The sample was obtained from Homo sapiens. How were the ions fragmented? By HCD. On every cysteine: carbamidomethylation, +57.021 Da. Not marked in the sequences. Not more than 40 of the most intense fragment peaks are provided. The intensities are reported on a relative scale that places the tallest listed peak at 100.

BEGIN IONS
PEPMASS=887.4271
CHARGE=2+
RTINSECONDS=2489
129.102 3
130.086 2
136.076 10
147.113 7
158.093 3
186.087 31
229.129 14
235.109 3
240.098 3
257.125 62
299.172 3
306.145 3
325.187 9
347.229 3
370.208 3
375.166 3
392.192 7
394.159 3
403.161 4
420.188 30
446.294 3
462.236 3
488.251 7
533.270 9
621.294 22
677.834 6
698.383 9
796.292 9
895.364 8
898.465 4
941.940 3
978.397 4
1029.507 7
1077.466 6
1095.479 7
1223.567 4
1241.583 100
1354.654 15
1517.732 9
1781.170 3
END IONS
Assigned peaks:
y1-H2O: 129.102
y1-NH3: 130.086
imm. Y: 136.076
y1: 147.113
a2: 158.093
b2: 186.087
a3: 229.129
int(AY): 235.109
b3-NH3: 240.098
b3: 257.125
int(AAY): 306.145
y3: 347.229
a4: 392.192
b4-NH3: 403.161
b4: 420.188
y4: 446.294
b5: 533.270
y11++: 621.294
y12++: 677.834
y6: 698.383
y8: 898.465
y9: 1029.507
y11-H2O: 1223.567
y11: 1241.583
y13: 1517.732
Sequence: NAAYLPDMAEHDVTVK
P(correct): 99%
Modified residues: none
Elemental formula: C77H120N20O26S
Calculated mass: 1772.8403 Da
Error: -0.4 ppm
Bond coverage: 10 of 15
From protein: Xaa-Arg dipeptidase (PM20D2, Q8IYS1)
Position in protein: 194-209
Order taken from the database: N1-A2, P6-D7, A9-E10, H11-D12, T14-V15